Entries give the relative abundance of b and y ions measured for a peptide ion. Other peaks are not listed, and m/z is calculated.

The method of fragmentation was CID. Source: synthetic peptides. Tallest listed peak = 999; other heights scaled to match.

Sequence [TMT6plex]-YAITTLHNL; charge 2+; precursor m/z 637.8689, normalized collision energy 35
m=246.145 h=20 <y2>
m=383.204 h=120 <y3>
m=393.234 h=20 <b1>
m=464.271 h=30 <b2>
m=496.288 h=20 <y4>
m=515.300 h=300 <b7++>
m=572.322 h=999 <b8++>
m=577.355 h=50 <b3>
m=597.336 h=20 <y5>
m=678.402 h=40 <b4>
m=698.383 h=20 <y6>
m=779.450 h=130 <b5>
m=892.534 h=370 <b6>
m=1029.593 h=40 <b7>

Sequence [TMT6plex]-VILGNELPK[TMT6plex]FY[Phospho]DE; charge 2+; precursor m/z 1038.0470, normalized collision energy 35
m=329.239 h=80 <b1>
m=442.323 h=140 <b2>
m=554.252 h=20 <y6++>
m=555.407 h=180 <b3>
m=612.428 h=90 <b4>
m=653.185 h=10 <y4>
m=711.958 h=180 <b9++>
m=726.471 h=110 <b5>
m=732.336 h=10 <y9++>
m=760.847 h=10 <y10++>
m=785.492 h=160 <b10++>
m=817.389 h=20 <y11++>
m=855.514 h=380 <b6>
m=907.007 h=190 <b11++>
m=964.520 h=999 <b12++>
m=968.598 h=450 <b7>
m=1010.443 h=140 <y5>
m=1065.651 h=20 <b8>
m=1107.496 h=559 <y6>
m=1220.580 h=170 <y7>
m=1349.623 h=20 <y8>
m=1422.908 h=60 <b9>
m=1463.666 h=40 <y9>
m=1520.687 h=160 <y10>
m=1633.771 h=120 <y11>
m=1746.855 h=100 <y12>
m=1813.007 h=10 <b11>

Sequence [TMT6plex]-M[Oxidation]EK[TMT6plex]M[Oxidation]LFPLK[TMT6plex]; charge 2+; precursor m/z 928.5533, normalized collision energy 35
m=376.276 h=310 <y1>
m=377.206 h=70 <b1>
m=489.360 h=30 <y2>
m=506.248 h=60 <b2>
m=586.413 h=999 <y3>
m=635.851 h=50 <b6++>
m=675.933 h=170 <y7++>
m=684.377 h=10 <b7++>
m=733.481 h=230 <y4>
m=740.454 h=120 <y8++>
m=846.565 h=100 <y5>
m=863.506 h=80 <b3>
m=993.600 h=40 <y6>
m=1010.542 h=30 <b4>
m=1123.626 h=100 <b5>
m=1270.694 h=519 <b6>
m=1350.858 h=90 <y7>
m=1479.901 h=40 <y8>
m=1480.831 h=120 <b8>

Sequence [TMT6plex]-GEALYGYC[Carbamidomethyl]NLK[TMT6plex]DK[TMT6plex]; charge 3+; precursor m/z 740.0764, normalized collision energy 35
m=287.192 h=25 <b1>
m=376.276 h=367 <y1>
m=416.234 h=190 <b2>
m=424.784 h=25 <y3++>
m=481.326 h=38 <y4++>
m=487.271 h=101 <b3>
m=491.303 h=63 <y2>
m=538.347 h=114 <y5++>
m=600.355 h=177 <b4>
m=618.363 h=101 <y6++>
m=699.894 h=126 <y7++>
m=728.405 h=63 <y8++>
m=763.419 h=114 <b5>
m=809.937 h=164 <y9++>
m=820.440 h=63 <b6>
m=848.561 h=76 <y3>
m=864.463 h=164 <b11++>
m=866.479 h=126 <y10++>
m=901.997 h=190 <y11++>
m=921.977 h=999 <b12++>
m=961.645 h=13 <y4>
m=966.519 h=38 <y12++>
m=983.504 h=63 <b7>
m=1075.688 h=25 <y5>
m=1143.534 h=13 <b8>
m=1235.718 h=13 <y6>
m=1257.577 h=25 <b9>
m=1370.661 h=13 <b10>

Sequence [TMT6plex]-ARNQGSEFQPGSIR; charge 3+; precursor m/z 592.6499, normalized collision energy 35
m=175.119 h=60 <y1>
m=229.158 h=40 <b2++>
m=265.158 h=50 <y5++>
m=286.179 h=60 <b3++>
m=288.203 h=30 <y2>
m=301.207 h=30 <b1>
m=350.209 h=20 <b4++>
m=375.235 h=20 <y3>
m=378.719 h=30 <b5++>
m=422.235 h=70 <b6++>
m=432.257 h=90 <y4>
m=457.308 h=30 <b2>
m=467.243 h=10 <y8++>
m=486.757 h=410 <b7++>
m=510.759 h=50 <y9++>
m=529.309 h=869 <y5>
m=539.270 h=20 <y10++>
m=560.291 h=320 <b8++>
m=571.351 h=350 <b3>
m=624.320 h=999 <b9++>
m=657.368 h=130 <y6>
m=660.321 h=10 <y12++>
m=672.847 h=20 <b10++>
m=699.410 h=20 <b4>
m=701.357 h=160 <b11++>
m=738.371 h=30 <y13++>
m=744.873 h=420 <b12++>
m=756.431 h=20 <b5>
m=801.415 h=260 <b13++>
m=804.436 h=310 <y7>
m=933.479 h=50 <y8>
m=972.506 h=40 <b7>
m=1020.511 h=30 <y9>
m=1077.532 h=50 <y10>
m=1119.574 h=40 <b8>
m=1205.591 h=20 <y11>
m=1247.633 h=40 <b9>

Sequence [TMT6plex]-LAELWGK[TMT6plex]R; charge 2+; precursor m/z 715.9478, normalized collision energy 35
m=343.254 h=480 <b1>
m=388.242 h=20 <y4++>
m=414.291 h=310 <b2>
m=444.784 h=340 <y5++>
m=509.306 h=60 <y6++>
m=532.377 h=70 <y2>
m=543.334 h=999 <b3>
m=544.824 h=280 <y7++>
m=589.398 h=350 <y3>
m=628.892 h=559 <b7++>
m=656.418 h=539 <b4>
m=775.478 h=440 <y4>
m=842.497 h=270 <b5>
m=888.562 h=869 <y5>
m=899.519 h=100 <b6>
m=1017.604 h=310 <y6>
m=1088.641 h=889 <y7>
m=1256.777 h=549 <b7>

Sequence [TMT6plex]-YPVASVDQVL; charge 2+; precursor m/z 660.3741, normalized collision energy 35
m=393.234 h=999 <b1>
m=474.256 h=250 <y4>
m=589.355 h=999 <b3>
m=731.393 h=500 <y7>
m=747.424 h=250 <b5>
m=846.492 h=749 <b6>
m=927.515 h=500 <y9>
m=1089.578 h=749 <b8>

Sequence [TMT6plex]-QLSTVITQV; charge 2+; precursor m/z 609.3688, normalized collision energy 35
m=246.145 h=80 <y2>
m=347.193 h=300 <y3>
m=358.229 h=50 <b1>
m=460.277 h=160 <y4>
m=558.345 h=50 <b3>
m=559.345 h=250 <y5>
m=659.393 h=50 <b4>
m=660.393 h=40 <y6>
m=747.425 h=20 <y7>
m=758.461 h=460 <b5>
m=860.509 h=20 <y8>
m=871.545 h=999 <b6>
m=972.593 h=280 <b7>